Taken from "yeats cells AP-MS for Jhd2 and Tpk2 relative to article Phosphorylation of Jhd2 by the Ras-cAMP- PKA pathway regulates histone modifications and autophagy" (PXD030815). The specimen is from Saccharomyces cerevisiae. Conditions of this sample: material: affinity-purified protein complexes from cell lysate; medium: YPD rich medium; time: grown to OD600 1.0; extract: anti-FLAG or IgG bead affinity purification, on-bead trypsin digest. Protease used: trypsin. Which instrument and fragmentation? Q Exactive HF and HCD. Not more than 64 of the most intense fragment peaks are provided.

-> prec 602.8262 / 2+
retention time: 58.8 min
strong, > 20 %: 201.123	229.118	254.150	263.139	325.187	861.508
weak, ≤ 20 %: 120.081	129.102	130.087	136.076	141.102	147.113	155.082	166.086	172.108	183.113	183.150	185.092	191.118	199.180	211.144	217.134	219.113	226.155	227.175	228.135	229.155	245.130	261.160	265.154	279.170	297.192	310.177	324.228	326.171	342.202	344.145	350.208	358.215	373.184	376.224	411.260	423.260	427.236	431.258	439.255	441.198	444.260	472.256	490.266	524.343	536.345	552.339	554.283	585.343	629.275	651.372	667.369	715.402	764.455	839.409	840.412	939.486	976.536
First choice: DLDPLDILYK
Est. probability: 0.99
Lower-ranked matches: none close
Chemical formula: C56H89N11O18 | Precursor mass error: -0.7 ppm | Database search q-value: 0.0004 | Protein match: Ribosome biogenesis protein TSR1 (TSR1, Q07381) | Observed mass: 1203.638 Da | Order not fixed by the main ion series: D1-L2
Ion assignments: 147.113 is y1 | 310.177 is y2 | 423.260 is y3 | 536.345 is y4 | 651.372 is y5 | 764.455 is y6 | 861.508 is y7 | 431.258 is y7^2+ | 976.536 is y8 | 229.118 is b2 | 344.145 is b3 | 441.198 is b4 | 554.283 is b5 | 129.102 is y1-H2O | 130.087 is y1-NH3 | 201.123 is a2 | 326.171 is internal-LDP | 342.202 is internal-LDI | 439.255 is internal-LDPL | 552.339 is internal-PLDIL | 715.402 is internal-PLDILY | 136.076 is imm Y